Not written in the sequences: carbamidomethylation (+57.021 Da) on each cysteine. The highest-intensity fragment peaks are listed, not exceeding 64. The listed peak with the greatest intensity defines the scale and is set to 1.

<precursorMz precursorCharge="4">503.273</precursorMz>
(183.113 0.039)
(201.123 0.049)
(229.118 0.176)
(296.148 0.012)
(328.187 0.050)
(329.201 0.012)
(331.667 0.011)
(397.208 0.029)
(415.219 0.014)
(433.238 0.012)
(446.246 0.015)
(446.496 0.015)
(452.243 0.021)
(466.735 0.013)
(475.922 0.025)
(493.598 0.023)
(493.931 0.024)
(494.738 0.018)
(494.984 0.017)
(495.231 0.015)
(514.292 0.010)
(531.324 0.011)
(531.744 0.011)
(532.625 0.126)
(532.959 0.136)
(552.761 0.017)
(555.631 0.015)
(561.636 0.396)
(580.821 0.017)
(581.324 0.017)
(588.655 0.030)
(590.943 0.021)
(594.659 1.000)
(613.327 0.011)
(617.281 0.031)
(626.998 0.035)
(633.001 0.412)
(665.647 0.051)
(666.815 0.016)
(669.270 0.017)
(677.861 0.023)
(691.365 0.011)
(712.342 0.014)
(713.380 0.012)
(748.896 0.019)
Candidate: IDVSVAAGHTDRSGLGSVLR
Conf.: 0.99
PTMs: none | Chemical formula: C84H144N28O29 | Theoretical neutral mass: 2009.0654 Da | Matched intensity: 86% | Protein: GRIP1-associated protein 1 (Gripap1, Q8VD04) | Species: Mus musculus | Neutral mass: 2009.063 Da
Marked peaks: 201.123 a2 | 229.118 b2 | 328.187 b3 | 397.208 b4-H2O | 415.219 b4 | 433.238 y12 3+ | 446.246 y18 4+ | 446.496 y18 4+ iso1 | 452.243 y13 3+ | 475.922 y14 3+ | 493.931 b15 3+ | 514.292 b5 | 531.324 y5 | 532.625 y16 3+ | 532.959 y16 3+ iso1 | 561.636 y17 3+ | 580.821 y11 2+ | 581.324 y11 2+ iso1 | 594.659 y18 3+ | 633.001 y19 3+ | 677.861 y13 2+ | 713.380 b8 | 748.896 y15 2+

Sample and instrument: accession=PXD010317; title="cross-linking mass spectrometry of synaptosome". Source species: Mus musculus. Sample details: run type: fraction series; strain: C57BL/6; material: hippocampus; extract: synaptosome fraction; treatment: DSSO cross-linking; fraction: SCX fraction 17. Cleavage enzyme: trypsin. How were the spectra acquired? On LTQ Orbitrap Elite, using CID.